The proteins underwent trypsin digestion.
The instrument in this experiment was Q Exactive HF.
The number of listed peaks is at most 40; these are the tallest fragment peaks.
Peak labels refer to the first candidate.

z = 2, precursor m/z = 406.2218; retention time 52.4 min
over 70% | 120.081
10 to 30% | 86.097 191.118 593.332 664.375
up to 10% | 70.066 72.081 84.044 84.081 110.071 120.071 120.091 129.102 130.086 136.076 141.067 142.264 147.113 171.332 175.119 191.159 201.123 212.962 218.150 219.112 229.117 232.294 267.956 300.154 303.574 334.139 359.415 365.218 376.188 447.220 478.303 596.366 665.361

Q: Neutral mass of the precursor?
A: Neutral mass = 2 × (m/z − 1.00728) = 810.429 Da.

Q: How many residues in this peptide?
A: Length: 7 residues.

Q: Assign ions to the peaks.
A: {"imm. K-NH3": 84.081, "imm. L/I": 86.097, "imm. F": 120.081, "y1-H2O": 129.102, "y1-NH3": 130.086, "y1": 147.113, "a2": 191.118, "y2-NH3": 201.123, "y2": 218.150, "b2": 219.112, "int(DI)": 229.117, "int(ADI)": 300.154, "b3": 334.139, "y3": 365.218, "int(DIF)": 376.188, "b4": 447.220, "y4": 478.303, "y5": 593.332}

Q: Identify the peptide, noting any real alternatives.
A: FADIFAK [confident, 99%]

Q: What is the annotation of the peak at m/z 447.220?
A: That's b4 at m/z 447.220, in other words the first 4 residues (FADI), charge 1+.

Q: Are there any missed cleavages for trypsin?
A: There are none.